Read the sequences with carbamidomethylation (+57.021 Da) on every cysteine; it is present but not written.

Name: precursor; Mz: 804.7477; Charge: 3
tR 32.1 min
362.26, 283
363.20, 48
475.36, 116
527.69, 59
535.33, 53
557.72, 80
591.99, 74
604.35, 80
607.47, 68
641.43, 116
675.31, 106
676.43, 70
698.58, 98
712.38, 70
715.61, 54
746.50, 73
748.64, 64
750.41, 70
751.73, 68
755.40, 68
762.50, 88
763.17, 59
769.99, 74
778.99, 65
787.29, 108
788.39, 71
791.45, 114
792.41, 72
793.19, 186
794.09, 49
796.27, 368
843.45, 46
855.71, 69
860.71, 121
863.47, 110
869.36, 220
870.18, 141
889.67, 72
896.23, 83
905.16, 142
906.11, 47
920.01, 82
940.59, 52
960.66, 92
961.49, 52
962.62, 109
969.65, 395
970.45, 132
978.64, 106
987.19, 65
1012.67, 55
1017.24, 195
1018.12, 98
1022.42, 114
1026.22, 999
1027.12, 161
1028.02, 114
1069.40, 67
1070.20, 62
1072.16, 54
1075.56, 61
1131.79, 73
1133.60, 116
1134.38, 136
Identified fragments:
362.26	y3 +SQK
475.36	y4 +I
604.35	y5 +E
675.31	y6 +A
889.67	y8 +TL
1131.79	y10 +NQ
940.59	b9
591.99	b11++ +IE
641.43	b12++ +V
698.58	b13++ +N
762.50	b14++ +Q
869.36	b16++ +TL
905.16	b17++ +A
969.65	b18++ +E
1026.22	b19++ +I
1133.60	b21++ +SQ
860.71	b16-H2O++
896.23	b17-H2O++
960.66	b18-H2O++
363.20	y3 M+1
Possible sequences:
1. GVTHSSLEEIEVNQTLAEISQK, 99%
Mods: none; Elemental formula: C102H170N28O39; Calculated monoisotopic mass: 2411.2180 Da; Explained intensity: 46%; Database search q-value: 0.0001; From protein: DeoR family transcriptional regulator (B2M23_15110, A0AAC9QVZ6); Protein positions: 185-206; Precursor neutral mass: 2411.221 Da; Order taken from the database: G1-E9, I10-E11, T15-L16, S20-Q21

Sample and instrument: Source organism: Eubacterium limosum. The sample: strain: ATCC 8486; genome: CP019962.1; material: cells; treatment: gamma-butyrobetaine as growth substrate; dose: 50 mM; medium: defined anaerobic low salt medium. Enzymatic digestion was performed using trypsin. The instrument in this experiment was Orbitrap Fusion. Fragment m/z values are accurate only to about 0.5.